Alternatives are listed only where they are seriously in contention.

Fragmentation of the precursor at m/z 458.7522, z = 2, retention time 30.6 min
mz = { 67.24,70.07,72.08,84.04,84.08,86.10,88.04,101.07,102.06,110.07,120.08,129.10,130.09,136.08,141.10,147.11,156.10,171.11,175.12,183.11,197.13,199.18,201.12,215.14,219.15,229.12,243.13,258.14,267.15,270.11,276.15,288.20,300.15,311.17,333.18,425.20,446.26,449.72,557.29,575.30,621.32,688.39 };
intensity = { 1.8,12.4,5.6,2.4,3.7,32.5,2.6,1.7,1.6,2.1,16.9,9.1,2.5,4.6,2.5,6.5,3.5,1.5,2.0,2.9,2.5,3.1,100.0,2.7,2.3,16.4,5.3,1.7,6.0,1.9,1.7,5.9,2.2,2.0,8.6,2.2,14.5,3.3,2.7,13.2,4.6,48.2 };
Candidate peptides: {"DILELGEK": "confident"}
Modifications: none
Calculated mass: 915.4913 Da
Backbone bonds with an ion: 6 of 7
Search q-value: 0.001
Protein: Interferon-related developmental regulator 1 (NEZAVI_LOCUS6944, A0A9P0H7Y9)
Neutral mass: 915.490 Da
Marked peaks:
84.04: imm E-H2O
84.08: imm K-NH3
86.10: imm L/I
88.04: a1
102.06: imm E
129.10: y1-H2O
130.09: y1-NH3
147.11: y1
171.11: LG internal
201.12: a2
215.14: LE-CO internal
229.12: b2
243.13: LE internal
258.14: y2-H2O
276.15: y2
300.15: ELG internal
333.18: y3
446.26: y4
557.29: y5-H2O
575.30: y5
688.39: y6

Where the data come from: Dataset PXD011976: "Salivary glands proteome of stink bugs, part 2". The analysed material came from Nezara viridula. Digested with trypsin. The mass spectrometer used for acquisition was Q Exactive Plus.